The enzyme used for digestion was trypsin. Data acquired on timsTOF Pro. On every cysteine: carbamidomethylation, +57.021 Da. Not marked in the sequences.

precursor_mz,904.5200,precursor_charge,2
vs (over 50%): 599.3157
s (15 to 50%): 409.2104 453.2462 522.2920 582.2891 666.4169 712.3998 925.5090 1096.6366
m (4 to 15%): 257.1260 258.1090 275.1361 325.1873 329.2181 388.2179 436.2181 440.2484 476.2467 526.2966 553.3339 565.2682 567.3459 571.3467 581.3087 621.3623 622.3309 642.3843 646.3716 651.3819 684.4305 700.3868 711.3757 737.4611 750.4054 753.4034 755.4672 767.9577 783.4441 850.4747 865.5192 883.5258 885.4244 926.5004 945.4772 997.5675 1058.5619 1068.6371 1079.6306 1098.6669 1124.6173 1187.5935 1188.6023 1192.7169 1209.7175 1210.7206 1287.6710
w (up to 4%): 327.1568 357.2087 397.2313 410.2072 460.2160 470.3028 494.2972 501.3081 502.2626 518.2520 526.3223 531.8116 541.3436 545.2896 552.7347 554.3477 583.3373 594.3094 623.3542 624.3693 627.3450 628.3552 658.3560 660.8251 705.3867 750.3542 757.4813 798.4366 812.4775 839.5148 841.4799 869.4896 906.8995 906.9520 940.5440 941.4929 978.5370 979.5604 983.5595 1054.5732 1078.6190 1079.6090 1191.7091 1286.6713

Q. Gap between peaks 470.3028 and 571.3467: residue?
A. The gap equals 101.0439 and corresponds to threonine (T), which has a residue mass of 101.0477.

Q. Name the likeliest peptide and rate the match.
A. LLSGVTIAQGGVLPNIQQ
Assignment confidence: 99%

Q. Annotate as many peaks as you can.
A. 257.1260 (y2-H2O) | 258.1090 (y2-NH3) | 275.1361 (y2) | 325.1873 (internal-LPN) | 388.2179 (y3) | 453.2462 (internal-PNIQ) | 470.3028 (b5) | 502.2626 (y4) | 553.3339 (b6-H2O) | 571.3467 (b6) | 582.2891 (y5-NH3) | 599.3157 (y5) | 666.4169 (b7-H2O) | 684.4305 (b7) | 712.3998 (y6) | 737.4611 (b8-H2O) | 755.4672 (b8) | 865.5192 (b9-H2O) | 883.5258 (b9) | 925.5090 (y9) | 940.5440 (b10) | 979.5604 (b11-H2O) | 997.5675 (b11) | 1068.6371 (a12) | 1078.6190 (b12-H2O) | 1079.6090 (b12-NH3) | 1096.6366 (b12) | 1124.6173 (y11) | 1191.7091 (b13-H2O) | 1209.7175 (b13) | 1210.7206 (b13 iso1)